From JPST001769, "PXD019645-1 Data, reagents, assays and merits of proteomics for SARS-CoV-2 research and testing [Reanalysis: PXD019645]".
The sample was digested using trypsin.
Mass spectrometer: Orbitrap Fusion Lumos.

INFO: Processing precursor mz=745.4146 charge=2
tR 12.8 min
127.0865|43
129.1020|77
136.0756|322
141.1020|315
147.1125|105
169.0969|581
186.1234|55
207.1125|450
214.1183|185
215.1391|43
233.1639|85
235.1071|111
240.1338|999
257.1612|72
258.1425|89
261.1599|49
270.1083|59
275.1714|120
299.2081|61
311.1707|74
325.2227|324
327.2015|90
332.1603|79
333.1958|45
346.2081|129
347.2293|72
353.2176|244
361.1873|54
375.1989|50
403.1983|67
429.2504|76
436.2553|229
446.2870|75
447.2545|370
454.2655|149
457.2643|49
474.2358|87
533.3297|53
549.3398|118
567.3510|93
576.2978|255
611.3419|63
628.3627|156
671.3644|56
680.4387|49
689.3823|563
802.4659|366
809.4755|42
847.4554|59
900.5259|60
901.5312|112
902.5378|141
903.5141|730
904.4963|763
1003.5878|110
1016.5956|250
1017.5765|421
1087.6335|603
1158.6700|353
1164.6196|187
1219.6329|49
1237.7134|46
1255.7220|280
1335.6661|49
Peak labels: 147.11: y1; 275.17: y2; 346.21: y3; 447.25: y4; 576.30: y5; 689.38: y6; 802.47: y7; 903.51: y8; 1016.60: y9; 1087.63: y10; 1158.67: y11; 1255.72: y12; 628.36: y12 2+; 235.11: b2; 332.16: b3; 403.20: b4; 474.24: b5; 129.10: y1-H2O; 257.16: y2-H2O; 258.14: y2-NH3; 671.36: y6-H2O; 1237.71: y12-H2O; 207.11: a2; 375.20: a4; 141.10: PA-CO internal; 169.10: PA internal; 215.14: IT internal; 240.13: PAA internal; 353.22: PAAI internal; 454.27: PAAIT internal; 457.26: TILE internal; 567.35: PAAITI internal; 136.08: Imm-Y
Proposed peptide: AYPAAITILETAQK [secure]
Modifications: none | Molecular formula: C68H112N16O21 | Theoretical neutral mass: 1488.8188 Da | Precursor mass error: -2.8 ppm | Intensity explained: 68% | Cleavages seen: 12 of 13 | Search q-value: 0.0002 | Measured neutral mass: 1488.815 Da